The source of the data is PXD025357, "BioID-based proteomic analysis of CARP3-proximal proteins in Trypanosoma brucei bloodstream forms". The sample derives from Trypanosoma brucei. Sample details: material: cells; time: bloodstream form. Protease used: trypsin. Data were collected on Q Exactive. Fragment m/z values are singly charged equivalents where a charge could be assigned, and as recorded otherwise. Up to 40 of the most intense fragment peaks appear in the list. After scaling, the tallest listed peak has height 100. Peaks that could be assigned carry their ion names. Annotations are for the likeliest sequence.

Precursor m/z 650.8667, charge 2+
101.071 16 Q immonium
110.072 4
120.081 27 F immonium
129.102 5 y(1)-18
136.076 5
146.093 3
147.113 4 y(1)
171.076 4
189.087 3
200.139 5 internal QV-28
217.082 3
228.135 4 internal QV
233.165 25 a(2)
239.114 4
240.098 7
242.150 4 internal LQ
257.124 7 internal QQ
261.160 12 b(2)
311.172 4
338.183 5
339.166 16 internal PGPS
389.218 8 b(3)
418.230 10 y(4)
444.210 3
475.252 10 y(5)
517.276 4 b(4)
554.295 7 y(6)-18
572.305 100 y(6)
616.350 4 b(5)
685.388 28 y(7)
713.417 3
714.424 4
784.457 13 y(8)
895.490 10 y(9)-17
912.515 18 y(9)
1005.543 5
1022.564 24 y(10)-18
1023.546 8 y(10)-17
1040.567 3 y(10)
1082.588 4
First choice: FLQQVLPGPSSK (confidence 99%)
Mods: none; Chemical formula: C60H97N15O17; Mass error: +0.1 ppm; Bond coverage: 8 of 11; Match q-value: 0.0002; From protein: Lysophospholipase, putative (Tb08.11J15.160, D6XM23); Location: 268-279; Taxon: Trypanosoma brucei; Measured neutral mass: 1299.719 Da